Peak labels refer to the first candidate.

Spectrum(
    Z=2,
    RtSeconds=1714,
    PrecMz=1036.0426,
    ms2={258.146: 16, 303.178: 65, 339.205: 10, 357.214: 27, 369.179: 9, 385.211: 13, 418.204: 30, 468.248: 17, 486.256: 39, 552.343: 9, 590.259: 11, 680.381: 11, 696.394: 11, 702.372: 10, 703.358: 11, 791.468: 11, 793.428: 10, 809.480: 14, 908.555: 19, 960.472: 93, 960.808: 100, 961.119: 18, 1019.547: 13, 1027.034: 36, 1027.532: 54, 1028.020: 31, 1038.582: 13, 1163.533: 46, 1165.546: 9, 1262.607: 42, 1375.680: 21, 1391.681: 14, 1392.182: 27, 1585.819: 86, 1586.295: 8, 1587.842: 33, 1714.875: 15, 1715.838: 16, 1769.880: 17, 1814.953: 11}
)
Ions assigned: y(2) = 303.178; y(3) = 418.204; y(5) = 590.259; y(10) = 1163.533; y(11) = 1262.607; y(12) = 1375.680; y(14) = 1585.819; y(14) 2+ = 793.428; y(15) = 1714.875; b(2) = 258.146; b(3) = 357.214; b(4) = 486.256; b(6) = 696.394; b(7) = 809.480; b(8) = 908.555; b(3)-H2O = 339.205; b(4)-H2O = 468.248; b(7)-H2O = 791.468; prec-H2O 2+ = 1027.034; prec-NH3 2+ = 1027.532; internal PLLVE = 552.343
Ranked matches:
  EKVEPLLVEPYALGN(deam)DQR (highly likely, 95%)
Modified residues: deamidation on N15 | Monoisotopic mass: 2070.0633 Da | Intensity explained: 56% | Protein's organism: Myxococcus xanthus

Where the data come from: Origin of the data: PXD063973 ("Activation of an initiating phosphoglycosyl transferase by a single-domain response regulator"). The biological source of the sample is Myxococcus xanthus DK 1622. Sample details: strain: DK1622 background; material: cells. Enzymatic digestion was performed using trypsin. How were the spectra acquired? On Orbitrap Exploris 480, using HCD.